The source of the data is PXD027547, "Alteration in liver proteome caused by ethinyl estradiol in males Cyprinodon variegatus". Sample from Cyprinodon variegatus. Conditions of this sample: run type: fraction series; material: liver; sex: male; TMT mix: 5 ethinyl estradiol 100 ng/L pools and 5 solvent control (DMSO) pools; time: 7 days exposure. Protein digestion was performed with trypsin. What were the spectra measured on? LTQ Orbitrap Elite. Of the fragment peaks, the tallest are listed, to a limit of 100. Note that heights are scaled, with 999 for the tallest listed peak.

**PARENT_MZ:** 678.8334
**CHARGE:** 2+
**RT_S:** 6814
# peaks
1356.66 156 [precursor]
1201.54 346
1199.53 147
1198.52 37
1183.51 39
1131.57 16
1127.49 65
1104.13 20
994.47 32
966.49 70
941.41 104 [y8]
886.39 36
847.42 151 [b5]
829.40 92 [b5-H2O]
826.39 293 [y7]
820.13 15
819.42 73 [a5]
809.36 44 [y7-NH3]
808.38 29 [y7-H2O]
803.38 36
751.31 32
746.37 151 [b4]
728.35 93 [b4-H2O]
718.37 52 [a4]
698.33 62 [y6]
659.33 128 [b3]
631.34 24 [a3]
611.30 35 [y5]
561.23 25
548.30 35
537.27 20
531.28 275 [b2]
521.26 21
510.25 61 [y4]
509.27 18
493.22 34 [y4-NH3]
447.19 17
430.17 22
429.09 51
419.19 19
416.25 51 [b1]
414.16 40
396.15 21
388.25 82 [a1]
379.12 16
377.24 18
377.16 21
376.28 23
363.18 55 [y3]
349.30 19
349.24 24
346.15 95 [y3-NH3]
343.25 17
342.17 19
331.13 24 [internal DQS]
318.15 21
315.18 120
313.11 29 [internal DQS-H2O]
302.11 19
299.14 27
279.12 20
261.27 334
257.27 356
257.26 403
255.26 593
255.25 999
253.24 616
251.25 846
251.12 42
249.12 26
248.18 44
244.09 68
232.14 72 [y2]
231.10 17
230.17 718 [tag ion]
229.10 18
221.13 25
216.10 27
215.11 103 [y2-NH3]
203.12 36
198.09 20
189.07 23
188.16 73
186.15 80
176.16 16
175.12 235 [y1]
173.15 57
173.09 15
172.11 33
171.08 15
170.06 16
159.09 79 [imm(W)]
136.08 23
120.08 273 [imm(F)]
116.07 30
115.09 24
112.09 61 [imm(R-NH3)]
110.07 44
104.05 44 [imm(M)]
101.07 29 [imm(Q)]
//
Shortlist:
1. [+229.1629]-WDQSTFMGR - confident, 99%
Chemical formula: C57[13C]4H90N15[15N]O17S | Calculated monoisotopic mass: 1355.6495 Da | Precursor error: +2.0 ppm | Cleavages seen: 8 of 8 | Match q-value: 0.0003 | Observed mass: 1355.652 Da | Order not shown by the fragments: none